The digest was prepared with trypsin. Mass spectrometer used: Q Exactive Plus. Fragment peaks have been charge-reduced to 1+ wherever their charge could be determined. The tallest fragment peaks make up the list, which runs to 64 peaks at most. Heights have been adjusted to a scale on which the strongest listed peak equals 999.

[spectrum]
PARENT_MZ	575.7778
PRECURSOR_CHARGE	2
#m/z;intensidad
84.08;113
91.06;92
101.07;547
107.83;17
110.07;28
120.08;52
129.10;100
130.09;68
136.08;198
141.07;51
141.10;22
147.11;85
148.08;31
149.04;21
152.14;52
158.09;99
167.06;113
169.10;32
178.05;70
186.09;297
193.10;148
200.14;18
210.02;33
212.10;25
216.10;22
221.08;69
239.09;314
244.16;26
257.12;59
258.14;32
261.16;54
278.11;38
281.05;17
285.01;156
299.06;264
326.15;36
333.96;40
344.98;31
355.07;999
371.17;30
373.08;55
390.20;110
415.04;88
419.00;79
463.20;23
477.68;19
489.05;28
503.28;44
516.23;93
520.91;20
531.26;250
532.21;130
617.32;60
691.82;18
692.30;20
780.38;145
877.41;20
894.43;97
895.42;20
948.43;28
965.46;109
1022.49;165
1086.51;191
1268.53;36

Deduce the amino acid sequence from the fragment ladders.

Charge 2+ and m/z 575.7778 put the neutral mass of the precursor at 1149.541 Da.

y ions, from the C-terminus, starting at water plus a proton (19.018):
y1 147.11: +128.09 = K
y3 390.20: +243.09 = a gap that may be D + Q, or E + N, or G + W (this step gives no order)
y4 503.28: +113.08 = L/I
y5 617.32: +114.04 = N
y6 780.38: +163.06 = Y
y7 894.43: +114.05 = N
y8 965.46: +71.03 = A
y9 1022.49: +57.03 = G
From the last y ion up to MH+: 128.06 = a gap that may be Q, or A + G (this step gives no order)

Take a proton (1.007) as the start and read the b series from the N-terminus:
b2 186.09: +185.08 = a gap that may be A + N, or G + Q (this step gives no order)
b3 257.12: +71.03 = A
b4 371.17: +114.05 = N

Together the steps give (128.06 Da)GANYNL(243.09 Da)K, with each open stretch written as its mass. Each L may be isoleucine.

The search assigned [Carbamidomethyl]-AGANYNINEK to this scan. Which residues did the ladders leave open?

[Carbamidomethyl]-A accounts for the 128.06 gap (calc. 128.059).
NE accounts for the 243.09 gap (calc. 243.086).
Peptide mass: 1149.541 Da (calculated).

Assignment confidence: 85%
Identified fragments: 147.11 is y1+ | 390.20 is y3+ | 503.28 is y4+ | 617.32 is y5+ | 780.38 is y6+ | 894.43 is y7+ | 965.46 is y8+ | 1022.49 is y9+ | 186.09 is b2+ | 257.12 is b3+ | 371.17 is b4+ | 129.10 is y1-H2O+ | 130.09 is y1-NH3+ | 258.14 is y2-H2O+ | 877.41 is y7-NH3+ | 948.43 is y8-NH3+ | 516.23 is b5-H2O+ | 101.07 is a1+ | 158.09 is a2+ | 84.08 is Imm-K-NH3 | 136.08 is Imm-Y